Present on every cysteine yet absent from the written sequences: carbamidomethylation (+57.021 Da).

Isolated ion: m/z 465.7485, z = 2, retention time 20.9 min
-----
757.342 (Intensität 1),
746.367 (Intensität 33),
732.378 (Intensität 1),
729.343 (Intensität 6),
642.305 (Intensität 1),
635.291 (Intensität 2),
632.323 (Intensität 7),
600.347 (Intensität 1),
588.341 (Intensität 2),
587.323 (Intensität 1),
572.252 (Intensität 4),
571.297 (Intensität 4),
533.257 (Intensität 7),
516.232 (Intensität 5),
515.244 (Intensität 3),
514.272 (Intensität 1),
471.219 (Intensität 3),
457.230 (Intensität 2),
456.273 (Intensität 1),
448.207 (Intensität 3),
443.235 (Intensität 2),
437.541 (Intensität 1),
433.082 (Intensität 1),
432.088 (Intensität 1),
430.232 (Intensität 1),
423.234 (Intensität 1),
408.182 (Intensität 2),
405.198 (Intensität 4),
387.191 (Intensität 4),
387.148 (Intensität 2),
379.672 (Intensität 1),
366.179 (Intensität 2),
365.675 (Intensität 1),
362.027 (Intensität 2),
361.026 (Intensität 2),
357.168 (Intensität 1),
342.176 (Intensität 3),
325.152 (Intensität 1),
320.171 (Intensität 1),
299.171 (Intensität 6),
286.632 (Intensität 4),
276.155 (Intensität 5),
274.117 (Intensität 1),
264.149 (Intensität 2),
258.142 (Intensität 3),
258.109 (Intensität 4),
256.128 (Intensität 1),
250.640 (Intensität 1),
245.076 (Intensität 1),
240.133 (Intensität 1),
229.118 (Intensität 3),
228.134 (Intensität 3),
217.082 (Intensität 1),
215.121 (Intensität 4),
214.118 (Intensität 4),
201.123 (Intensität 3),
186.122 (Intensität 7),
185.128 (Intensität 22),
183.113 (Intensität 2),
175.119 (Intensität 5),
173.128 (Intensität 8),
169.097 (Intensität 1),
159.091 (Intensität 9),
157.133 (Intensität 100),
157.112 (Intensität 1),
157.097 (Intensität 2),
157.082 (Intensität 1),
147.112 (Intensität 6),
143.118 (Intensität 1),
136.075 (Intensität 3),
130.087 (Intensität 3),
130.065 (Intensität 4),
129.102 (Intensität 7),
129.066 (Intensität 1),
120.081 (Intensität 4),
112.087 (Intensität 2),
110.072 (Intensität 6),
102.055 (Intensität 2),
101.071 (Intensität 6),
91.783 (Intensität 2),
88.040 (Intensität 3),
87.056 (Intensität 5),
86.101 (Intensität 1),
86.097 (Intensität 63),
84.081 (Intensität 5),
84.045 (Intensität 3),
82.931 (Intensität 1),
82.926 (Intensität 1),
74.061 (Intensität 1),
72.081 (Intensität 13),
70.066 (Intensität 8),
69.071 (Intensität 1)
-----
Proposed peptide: AINVQEEK, confident
Mods: none; Chemical formula: C39H67N11O15; Calculated monoisotopic mass: 929.4818 Da; Intensity explained: 71%; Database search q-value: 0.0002; Stretches of unproven order: none
Annotated peaks: {"147.112": "y1", "276.155": "y2", "405.198": "y3", "533.257": "y4", "632.323": "y5", "746.367": "y6", "430.232": "y7^2+", "185.128": "b2", "299.171": "b3", "129.102": "y1-H2O", "130.087": "y1-NH3", "258.142": "y2-H2O", "387.191": "y3-H2O", "515.244": "y4-H2O", "516.232": "y4-NH3", "729.343": "y6-NH3", "157.133": "a2", "457.230": "prec-NH3^2+", "186.122": "internal NV-CO", "214.118": "internal NV", "228.134": "internal IN", "258.109": "internal QE", "342.176": "internal NVQ", "387.148": "internal QEE", "471.219": "internal NVQE", "72.081": "imm. V", "84.045": "imm. E-H2O", "84.081": "imm. K-NH3", "86.097": "imm. L/I", "87.056": "imm. N", "101.071": "imm. Q", "102.055": "imm. E"}

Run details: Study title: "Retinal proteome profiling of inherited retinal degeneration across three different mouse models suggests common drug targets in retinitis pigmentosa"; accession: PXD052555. In terms of species, the sample is from Mus musculus. Sample details: material: retina; genotype: Pde6b rd10 homozygous; health: retinitis pigmentosa model; time: postnatal day 38; setting: dark rearing to postnatal day 28, then cyclic light rearing for 9 days; sex: male. Proteins were proteolysed with trypsin. Acquisition: HCD on Q Exactive.